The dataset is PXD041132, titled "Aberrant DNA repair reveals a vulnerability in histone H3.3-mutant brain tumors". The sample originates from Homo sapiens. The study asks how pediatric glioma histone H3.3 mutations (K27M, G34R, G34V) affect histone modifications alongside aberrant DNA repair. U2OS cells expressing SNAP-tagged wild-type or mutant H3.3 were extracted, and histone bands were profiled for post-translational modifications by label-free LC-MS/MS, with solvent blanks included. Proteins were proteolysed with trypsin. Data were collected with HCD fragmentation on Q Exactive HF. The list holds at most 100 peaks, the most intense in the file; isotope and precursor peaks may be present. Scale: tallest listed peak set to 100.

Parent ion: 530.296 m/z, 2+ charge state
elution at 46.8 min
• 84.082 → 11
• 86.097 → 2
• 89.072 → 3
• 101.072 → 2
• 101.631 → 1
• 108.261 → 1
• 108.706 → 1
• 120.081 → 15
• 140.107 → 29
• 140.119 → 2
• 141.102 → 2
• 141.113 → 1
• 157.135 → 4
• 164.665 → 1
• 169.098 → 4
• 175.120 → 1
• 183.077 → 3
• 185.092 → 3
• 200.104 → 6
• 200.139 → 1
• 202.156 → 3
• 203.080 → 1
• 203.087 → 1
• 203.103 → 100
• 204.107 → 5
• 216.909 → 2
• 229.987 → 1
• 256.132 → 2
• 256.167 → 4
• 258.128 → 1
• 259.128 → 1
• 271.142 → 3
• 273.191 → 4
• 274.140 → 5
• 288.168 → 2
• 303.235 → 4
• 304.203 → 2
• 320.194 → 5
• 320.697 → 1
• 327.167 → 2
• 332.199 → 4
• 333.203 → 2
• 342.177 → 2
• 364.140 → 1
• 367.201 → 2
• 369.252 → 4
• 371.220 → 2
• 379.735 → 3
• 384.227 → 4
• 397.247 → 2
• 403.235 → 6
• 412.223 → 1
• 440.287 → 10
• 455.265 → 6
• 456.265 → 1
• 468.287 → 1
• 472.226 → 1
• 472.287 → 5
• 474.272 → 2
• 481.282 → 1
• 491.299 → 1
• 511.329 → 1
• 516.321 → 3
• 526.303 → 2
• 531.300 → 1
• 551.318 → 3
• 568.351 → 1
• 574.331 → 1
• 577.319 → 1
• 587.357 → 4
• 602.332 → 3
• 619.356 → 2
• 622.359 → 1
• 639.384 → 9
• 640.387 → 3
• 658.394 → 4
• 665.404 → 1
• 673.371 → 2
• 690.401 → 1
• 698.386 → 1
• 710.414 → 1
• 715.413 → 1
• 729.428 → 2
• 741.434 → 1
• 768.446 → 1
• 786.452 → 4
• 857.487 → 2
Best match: AQAK(prop)K(prop)FAPS - high, 90%
Modified residues: propionylation on K4 and propionylation on K5
Elemental formula: C49H78N12O14
Monoisotopic mass: 1058.5760 Da
Intensity explained: 62%
Bond coverage: 6 of 8
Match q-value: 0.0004
Protein's organism: Homo sapiens
Fragment assignments: 101.072 imm. Q; 120.081 imm. F; 141.102 AP-CO internal; 169.098 AP internal; 183.077 b2-NH3; 185.092 y2-H2O; 200.104 b2; 203.103 y2; 204.107 y2 iso1; 256.132 y3-H2O; 256.167 AK(prop) internal; 271.142 b3; 274.140 y3; 304.203 K(prop)F-CO internal; 320.194 b5^2; 320.697 b5^2 iso1; 332.199 K(prop)F internal; 333.203 K(prop)F internal iso1; 369.252 K(prop)K(prop) internal; 384.227 QAK(prop) internal; 403.235 K(prop)FA internal; 440.287 AK(prop)K(prop) internal; 455.265 b4; 456.265 b4 iso1; 516.321 K(prop)K(prop)F internal; 568.351 QAK(prop)K(prop) internal; 587.357 AK(prop)K(prop)F internal; 622.359 b5-NH3; 639.384 b5; 640.387 b5 iso1; 768.446 b6-H2O; 786.452 b6; 857.487 b7